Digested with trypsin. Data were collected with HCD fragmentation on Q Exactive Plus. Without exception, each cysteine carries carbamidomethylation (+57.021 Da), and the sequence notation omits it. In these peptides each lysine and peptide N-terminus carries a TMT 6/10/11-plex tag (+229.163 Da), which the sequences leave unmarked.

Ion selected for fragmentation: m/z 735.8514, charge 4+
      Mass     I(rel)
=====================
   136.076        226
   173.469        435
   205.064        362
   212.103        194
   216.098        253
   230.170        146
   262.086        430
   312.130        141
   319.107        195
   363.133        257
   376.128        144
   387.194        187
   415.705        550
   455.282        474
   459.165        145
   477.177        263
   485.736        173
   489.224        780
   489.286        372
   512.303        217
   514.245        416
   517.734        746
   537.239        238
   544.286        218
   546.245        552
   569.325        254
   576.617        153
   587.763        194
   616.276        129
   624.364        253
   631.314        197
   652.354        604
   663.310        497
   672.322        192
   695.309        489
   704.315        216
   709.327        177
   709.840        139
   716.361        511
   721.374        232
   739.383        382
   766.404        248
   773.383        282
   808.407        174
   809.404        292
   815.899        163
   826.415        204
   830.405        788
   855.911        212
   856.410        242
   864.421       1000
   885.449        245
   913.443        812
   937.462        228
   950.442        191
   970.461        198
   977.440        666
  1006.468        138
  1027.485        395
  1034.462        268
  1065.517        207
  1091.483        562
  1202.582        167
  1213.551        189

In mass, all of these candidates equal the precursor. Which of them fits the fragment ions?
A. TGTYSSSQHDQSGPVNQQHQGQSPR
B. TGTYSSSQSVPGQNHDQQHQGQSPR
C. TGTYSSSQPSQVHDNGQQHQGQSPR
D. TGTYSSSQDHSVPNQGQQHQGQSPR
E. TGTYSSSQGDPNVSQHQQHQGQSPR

E.

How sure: 99%
Peak identities: 136.076 -> immonium Y | 230.170 -> cleaved tag | 489.286 -> b3 | 544.286 -> y5 | 576.617 -> y15 3+ | 652.354 -> b4 | 709.327 -> y12 2+ | 721.374 -> b5-H2O | 739.383 -> b5 | 808.407 -> b6-H2O | 809.404 -> y7 | 815.899 -> y14 2+ | 826.415 -> b6 | 855.911 -> y15-NH3 2+ | 856.410 -> y15-NH3 2+ 13C | 864.421 -> y15 2+ | 885.449 -> a7 | 913.443 -> b7 | 937.462 -> y8 | 950.442 -> y17 2+ | 1065.517 -> y9 | 1202.582 -> y10 | 1213.551 -> b10